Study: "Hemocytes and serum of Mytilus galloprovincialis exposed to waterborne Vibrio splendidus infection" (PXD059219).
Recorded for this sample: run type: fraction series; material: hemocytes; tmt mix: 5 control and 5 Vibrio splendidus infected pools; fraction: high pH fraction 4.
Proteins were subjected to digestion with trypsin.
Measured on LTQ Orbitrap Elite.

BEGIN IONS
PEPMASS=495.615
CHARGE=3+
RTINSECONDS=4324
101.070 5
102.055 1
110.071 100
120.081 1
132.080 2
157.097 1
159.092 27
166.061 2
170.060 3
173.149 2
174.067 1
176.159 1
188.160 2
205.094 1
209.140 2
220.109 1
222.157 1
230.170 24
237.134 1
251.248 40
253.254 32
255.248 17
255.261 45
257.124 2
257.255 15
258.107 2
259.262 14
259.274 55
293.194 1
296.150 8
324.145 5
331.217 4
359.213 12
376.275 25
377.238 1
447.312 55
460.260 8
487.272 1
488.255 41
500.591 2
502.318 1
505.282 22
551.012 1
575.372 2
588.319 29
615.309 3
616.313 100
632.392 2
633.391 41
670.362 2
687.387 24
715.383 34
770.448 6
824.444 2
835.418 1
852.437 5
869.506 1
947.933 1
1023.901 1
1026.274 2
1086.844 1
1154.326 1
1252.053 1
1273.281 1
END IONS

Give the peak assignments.
mz,ion
101.07,imm. Q
102.06,imm. E
110.07,imm. H
159.09,imm. W
209.14,int(VH-CO)
230.17,tag ion
237.13,int(VH)
258.11,int(EQ)
296.15,int(HW-CO)
324.15,int(HW)
331.22,a1
359.21,b1
376.28,y1
447.31,y2
460.26,a2
488.26,b2
588.32,a3
616.31,b3
633.39,y3
687.39,a4
715.38,b4
770.45,y4
824.44,a5
835.42,b5-NH3
852.44,b5

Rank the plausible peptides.
[TMT6plex]-EEQVHWAK[TMT6plex] - 99%

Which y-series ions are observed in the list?
y1, y2, y3 and y4.

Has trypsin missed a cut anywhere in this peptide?
No, none.

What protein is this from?
14-3-3 protein epsilon (MGAL_10B073787, A0A8B6CCD5), residues 7 to 14.

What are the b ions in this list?
b1, b2, b3, b4 and b5.